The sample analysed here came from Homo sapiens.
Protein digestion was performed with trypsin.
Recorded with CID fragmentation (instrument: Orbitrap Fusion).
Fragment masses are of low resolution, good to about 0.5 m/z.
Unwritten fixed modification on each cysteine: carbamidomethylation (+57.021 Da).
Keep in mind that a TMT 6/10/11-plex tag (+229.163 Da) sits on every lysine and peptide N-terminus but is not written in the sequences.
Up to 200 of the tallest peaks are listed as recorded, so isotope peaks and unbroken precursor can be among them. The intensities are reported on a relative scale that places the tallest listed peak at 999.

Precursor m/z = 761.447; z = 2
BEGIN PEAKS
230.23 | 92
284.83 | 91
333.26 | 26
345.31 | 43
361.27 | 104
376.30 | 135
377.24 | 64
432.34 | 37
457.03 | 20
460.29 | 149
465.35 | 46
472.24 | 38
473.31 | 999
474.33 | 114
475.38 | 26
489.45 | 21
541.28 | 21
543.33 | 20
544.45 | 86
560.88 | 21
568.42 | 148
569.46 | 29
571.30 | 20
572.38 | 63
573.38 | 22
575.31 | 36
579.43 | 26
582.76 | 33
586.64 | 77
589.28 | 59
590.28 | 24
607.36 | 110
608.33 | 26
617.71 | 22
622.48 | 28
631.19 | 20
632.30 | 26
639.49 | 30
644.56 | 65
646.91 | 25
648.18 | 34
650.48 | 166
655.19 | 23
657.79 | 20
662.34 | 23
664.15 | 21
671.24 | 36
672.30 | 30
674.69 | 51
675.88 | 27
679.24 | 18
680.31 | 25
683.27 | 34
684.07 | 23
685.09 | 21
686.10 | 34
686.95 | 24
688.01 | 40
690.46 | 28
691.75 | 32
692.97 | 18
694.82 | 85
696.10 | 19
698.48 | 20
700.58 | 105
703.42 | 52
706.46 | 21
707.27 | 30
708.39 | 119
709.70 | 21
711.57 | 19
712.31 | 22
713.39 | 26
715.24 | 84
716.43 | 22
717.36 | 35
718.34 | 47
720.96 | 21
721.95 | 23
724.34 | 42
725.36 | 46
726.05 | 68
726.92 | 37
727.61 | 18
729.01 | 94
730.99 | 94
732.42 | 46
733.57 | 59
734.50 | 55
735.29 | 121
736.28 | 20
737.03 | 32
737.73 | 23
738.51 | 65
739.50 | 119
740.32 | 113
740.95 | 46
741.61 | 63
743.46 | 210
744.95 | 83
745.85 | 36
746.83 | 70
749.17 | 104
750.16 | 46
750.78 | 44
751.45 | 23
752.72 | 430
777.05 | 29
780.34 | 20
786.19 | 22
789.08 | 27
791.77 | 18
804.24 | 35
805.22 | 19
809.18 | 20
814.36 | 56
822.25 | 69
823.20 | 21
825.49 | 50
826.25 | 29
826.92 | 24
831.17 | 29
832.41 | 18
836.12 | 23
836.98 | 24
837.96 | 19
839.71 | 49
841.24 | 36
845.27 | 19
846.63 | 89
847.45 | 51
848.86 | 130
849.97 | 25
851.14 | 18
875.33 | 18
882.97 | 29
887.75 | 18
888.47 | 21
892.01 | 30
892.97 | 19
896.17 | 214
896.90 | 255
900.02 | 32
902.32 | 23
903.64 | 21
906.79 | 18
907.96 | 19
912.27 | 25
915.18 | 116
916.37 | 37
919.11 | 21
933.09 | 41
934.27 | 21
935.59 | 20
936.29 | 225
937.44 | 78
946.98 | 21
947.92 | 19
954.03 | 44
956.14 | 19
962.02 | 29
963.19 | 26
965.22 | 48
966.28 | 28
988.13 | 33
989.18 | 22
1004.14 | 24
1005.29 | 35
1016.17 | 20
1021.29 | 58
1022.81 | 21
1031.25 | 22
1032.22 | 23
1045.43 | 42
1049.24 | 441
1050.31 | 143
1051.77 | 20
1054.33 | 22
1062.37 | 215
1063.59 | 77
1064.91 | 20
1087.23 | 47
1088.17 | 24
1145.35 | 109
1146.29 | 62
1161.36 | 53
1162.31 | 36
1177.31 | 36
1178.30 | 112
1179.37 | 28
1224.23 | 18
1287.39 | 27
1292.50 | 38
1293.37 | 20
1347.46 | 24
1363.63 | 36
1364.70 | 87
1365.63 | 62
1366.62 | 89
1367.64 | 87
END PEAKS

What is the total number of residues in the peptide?
Length: 9 residues.

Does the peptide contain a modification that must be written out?
No, there is none to report.

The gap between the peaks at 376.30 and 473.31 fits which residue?
The gap comes to 97.01. The residue that fits is proline (P), residue mass 97.05.

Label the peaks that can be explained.
y1 +K (376.30), y2 +P (473.31), y4 +NI (700.58), y7 +FTN (1062.37), b1 +M (361.27), b2 +V (460.29), b3 +F (607.36), b4 +T (708.39), b6 +NN (936.29), b7 +I (1049.24), y3-H2O (568.42), a1 (333.26), a2 (432.34), a3 (579.43), parent-H2O²⁺ (752.72), y2 isotope (474.33), b3 isotope (608.33), b6 isotope (937.44), b7 isotope (1050.31)

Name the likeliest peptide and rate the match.
MVFTNNIPK, very strong, 99%